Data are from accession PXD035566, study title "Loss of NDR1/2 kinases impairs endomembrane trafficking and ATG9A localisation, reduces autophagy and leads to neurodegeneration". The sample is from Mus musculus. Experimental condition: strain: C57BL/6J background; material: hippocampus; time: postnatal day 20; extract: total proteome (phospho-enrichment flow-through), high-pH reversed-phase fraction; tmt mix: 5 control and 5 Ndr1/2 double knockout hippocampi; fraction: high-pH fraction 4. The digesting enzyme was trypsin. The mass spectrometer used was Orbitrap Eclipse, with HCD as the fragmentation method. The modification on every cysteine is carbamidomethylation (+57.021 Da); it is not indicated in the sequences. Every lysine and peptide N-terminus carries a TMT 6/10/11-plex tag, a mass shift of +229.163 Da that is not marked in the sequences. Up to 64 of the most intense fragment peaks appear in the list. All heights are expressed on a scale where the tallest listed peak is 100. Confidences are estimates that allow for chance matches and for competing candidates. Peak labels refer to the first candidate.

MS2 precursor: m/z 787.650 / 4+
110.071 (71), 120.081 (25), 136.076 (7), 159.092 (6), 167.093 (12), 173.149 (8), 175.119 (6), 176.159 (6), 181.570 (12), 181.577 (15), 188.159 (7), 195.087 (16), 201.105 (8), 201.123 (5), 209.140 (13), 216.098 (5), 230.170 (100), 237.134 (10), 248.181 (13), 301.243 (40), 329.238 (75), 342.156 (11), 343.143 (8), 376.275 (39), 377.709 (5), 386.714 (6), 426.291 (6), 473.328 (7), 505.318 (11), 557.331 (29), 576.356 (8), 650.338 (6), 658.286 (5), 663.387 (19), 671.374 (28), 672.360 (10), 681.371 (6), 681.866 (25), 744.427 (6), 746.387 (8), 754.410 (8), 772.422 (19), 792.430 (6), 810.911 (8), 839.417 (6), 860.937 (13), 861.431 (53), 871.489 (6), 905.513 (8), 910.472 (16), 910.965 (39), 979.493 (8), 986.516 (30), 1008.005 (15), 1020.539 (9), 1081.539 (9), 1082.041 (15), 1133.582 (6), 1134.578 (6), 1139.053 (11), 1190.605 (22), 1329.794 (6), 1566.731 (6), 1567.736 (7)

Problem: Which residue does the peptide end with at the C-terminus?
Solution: The residue is lysine (K).

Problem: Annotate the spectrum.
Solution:
immonium H 110.071
immonium F 120.081
immonium W 159.092
internal GH-CO 167.093
internal GH 195.087
internal TV 201.123
internal HV-CO 209.140
internal NT 216.098
intact tag 230.170
internal HV 237.134
a1 301.243
b1 329.238
internal FGH 342.156
internal PMN 343.143
y1 376.275
b2 426.291
y2 505.318
b3 557.331
y3 576.356
internal PMNTVD 658.286
y4 663.387
b4 671.374
y9++ 681.866
a5 744.427
y10++ 746.387
b5-H2O 754.410
b5 772.422
y5 792.430
y11++ 810.911
y12++ 861.431
b6 871.489
y6 905.513
y13++ 910.965
y14++ 979.493
b7 986.516
y15++ 1008.005
y7 1020.539
y16++ 1081.539
y16++ M+1 1082.041
b8 1133.582
b8 M+1 1134.578
y17++ 1139.053
b9 1190.605

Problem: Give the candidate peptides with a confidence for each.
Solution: VPMNTVDFGHVTEEWRDLQ(deam)SAEK
ID confidence: confident, 99%
Competing matches: none

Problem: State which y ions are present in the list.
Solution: y1, y2, y3, y4, y5, y6, y7, y9, y10, y11, y12, y13, y14, y15, y16 and y17.